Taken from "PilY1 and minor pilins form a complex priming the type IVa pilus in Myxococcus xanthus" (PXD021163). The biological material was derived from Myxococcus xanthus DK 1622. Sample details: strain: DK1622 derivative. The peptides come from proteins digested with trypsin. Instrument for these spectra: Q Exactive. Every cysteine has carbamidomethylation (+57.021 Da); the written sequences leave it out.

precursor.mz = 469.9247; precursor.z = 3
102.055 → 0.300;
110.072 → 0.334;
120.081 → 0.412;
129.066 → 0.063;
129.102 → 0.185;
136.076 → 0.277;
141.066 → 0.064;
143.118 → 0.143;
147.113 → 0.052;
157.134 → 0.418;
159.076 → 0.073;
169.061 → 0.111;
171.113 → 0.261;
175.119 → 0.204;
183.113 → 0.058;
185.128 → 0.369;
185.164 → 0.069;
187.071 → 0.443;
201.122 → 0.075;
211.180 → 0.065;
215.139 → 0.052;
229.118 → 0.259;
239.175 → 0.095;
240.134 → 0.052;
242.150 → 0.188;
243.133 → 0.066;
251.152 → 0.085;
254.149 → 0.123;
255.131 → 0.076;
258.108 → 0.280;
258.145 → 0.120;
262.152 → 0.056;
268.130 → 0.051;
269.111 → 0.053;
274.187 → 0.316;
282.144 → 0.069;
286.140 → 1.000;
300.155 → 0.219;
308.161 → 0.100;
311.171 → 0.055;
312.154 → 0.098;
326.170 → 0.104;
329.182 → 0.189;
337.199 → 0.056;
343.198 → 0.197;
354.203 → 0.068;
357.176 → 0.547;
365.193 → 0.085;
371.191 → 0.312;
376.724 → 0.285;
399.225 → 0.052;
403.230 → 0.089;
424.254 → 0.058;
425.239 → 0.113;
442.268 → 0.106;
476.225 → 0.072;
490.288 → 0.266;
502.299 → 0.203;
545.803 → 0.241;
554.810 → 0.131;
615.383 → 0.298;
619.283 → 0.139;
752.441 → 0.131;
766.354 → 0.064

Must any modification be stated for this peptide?
Nope.

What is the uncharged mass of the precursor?
(m/z − 1.00728) × 3 = 1406.752 Da.

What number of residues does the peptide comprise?
The peptide is 13 residues long.

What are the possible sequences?
EGLEGGLHLVEVR
Estimated confidence: very high, 99%

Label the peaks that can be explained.
a1 = 102.055 | imm. H = 110.072 | a2 = 159.076 | b2-H2O = 169.061 | y1 = 175.119 | b2 = 187.071 | y2 = 274.187 | b3-H2O = 282.144 | b3 = 300.155 | int GLEG = 357.176 | int GGLH = 365.193 | y6²⁺ = 376.724 | y3 = 403.230 | y9²⁺ = 490.288 | y4 = 502.299 | y10-H2O²⁺ = 545.803 | y10²⁺ = 554.810 | y5 = 615.383 | y6 = 752.441

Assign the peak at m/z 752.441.
Ion: y6. m/z: 752.441. Corresponds to the last 6 residues (HLVEVR), charge 1+.